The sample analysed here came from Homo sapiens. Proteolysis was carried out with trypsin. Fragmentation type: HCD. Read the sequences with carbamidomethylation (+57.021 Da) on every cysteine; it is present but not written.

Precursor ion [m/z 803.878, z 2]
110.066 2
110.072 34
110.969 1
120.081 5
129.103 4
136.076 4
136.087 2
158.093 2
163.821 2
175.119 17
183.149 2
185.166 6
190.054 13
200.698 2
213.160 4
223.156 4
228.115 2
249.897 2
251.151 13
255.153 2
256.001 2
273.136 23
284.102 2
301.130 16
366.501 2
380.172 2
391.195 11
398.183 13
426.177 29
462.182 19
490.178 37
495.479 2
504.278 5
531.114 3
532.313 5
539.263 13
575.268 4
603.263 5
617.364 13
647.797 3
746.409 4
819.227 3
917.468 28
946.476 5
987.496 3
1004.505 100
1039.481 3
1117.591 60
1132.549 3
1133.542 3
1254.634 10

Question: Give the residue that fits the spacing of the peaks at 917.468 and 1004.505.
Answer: The observed gap, 87.037, agrees with the residue mass of serine (S), 87.032.

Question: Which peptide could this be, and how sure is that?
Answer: (ac)-M(ox)YHLSGNEIISER (prob. 90%)

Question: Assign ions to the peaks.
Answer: 1004.505 (y9), 1117.591 (y10), 490.178 (b3), 110.072 (imm H), 426.177 (b3-64), 917.468 (y8), 273.136 (int. YH-28), 462.182 (a3), 175.119 (y1), 301.130 (int. YH), 251.151 (int. HL), 539.263 (b4-64), 617.364 (y5), 190.054 (b1), 391.195 (y3), 1254.634 (y11), 603.263 (b4), 504.278 (y4), 746.409 (y6), 575.268 (a4), 136.076 (imm Y), 223.156 (int. HL-28), 158.093 (y1-17)

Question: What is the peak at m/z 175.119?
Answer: That peak, m/z 175.119, is y1: the last residue (R), charge 1+.